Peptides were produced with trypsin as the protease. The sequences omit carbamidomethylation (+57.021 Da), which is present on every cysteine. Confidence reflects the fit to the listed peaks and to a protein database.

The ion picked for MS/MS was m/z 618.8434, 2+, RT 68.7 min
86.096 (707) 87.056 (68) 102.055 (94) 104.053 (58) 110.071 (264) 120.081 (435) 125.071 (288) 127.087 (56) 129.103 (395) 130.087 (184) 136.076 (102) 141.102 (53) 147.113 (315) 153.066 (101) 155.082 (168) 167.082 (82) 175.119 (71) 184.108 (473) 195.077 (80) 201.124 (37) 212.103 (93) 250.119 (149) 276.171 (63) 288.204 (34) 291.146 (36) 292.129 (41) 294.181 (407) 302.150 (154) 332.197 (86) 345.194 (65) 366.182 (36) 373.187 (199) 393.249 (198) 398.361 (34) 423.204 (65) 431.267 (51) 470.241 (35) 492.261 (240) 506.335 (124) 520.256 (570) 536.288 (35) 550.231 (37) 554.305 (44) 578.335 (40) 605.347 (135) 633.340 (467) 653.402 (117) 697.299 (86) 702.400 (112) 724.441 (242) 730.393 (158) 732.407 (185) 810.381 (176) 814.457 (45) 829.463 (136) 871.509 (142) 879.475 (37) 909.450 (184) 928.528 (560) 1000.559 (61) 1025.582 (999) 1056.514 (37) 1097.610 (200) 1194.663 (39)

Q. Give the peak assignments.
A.
1025.582,y9
86.096,immonium L/I
520.256,int. PGFAF
928.528,y8
184.108,a2
633.340,int. PGFAFI
120.081,immonium F
294.181,y2
129.103,y1-H2O
147.113,y1
724.441,y6
373.187,int. PGFA
393.249,y3
130.087,y1-NH3
155.082,int. PG
302.150,int. PGF
871.509,y7
506.335,y4
653.402,y5
212.103,b2
332.197,int. AFI
195.077,b2-NH3
87.056,a1
423.204,int. GFAF
276.171,y2-H2O
127.087,int. PG-CO
431.267,int. AFIV
292.129,b3-NH3
366.182,b4
291.146,b3-H2O
470.241,int. PPGFA

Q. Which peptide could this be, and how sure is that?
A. NPPGFAFIVFK
Match confidence: 99%

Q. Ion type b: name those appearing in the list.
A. b2 and b4.

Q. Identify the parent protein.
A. Putative arginine/serine-rich splicing factor (G4VRU2), residues 45 to 55.